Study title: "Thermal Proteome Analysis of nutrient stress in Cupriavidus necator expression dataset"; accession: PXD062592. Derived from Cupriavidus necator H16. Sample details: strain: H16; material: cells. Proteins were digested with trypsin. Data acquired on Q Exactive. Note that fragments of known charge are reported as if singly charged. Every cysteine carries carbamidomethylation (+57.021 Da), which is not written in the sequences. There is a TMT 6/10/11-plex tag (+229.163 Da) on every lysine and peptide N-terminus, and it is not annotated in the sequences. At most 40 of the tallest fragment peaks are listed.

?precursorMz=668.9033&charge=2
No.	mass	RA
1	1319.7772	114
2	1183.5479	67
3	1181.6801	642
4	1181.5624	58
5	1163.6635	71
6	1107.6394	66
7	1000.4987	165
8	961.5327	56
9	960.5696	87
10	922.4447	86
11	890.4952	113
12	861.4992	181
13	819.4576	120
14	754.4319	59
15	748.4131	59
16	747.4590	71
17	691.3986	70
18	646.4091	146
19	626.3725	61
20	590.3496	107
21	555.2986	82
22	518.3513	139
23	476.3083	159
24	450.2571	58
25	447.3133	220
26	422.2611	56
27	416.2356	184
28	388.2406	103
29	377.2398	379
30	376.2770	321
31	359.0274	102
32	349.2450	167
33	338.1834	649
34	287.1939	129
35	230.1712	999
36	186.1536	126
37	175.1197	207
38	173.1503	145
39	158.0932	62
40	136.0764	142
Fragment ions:
y1 +K	376.2770
y2 +A	447.3133
y3 +A	518.3513
y5 +GA	646.4091
y6 +T	747.4590
y7 +N	861.4992
y8 +V	960.5696
b1 +F	377.2398
b2 +V	476.3083
b3 +N	590.3496
b4 +T	691.3986
b6 +GA	819.4576
b7 +A	890.4952
b8 +A	961.5327
a1	349.2450
whole tag	230.1712
Candidate: FVNTGAAAK, probability 0.99
Theoretical neutral mass: 1335.7916 Da
Share of listed intensity explained: 49%
Bonds covered: 7 of 8
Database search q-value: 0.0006
From protein: ABC transporter substrate-binding protein (H16_A1399, Q0KBT6)
Taxon: Cupriavidus necator
Specificity: one end was not made by the enzyme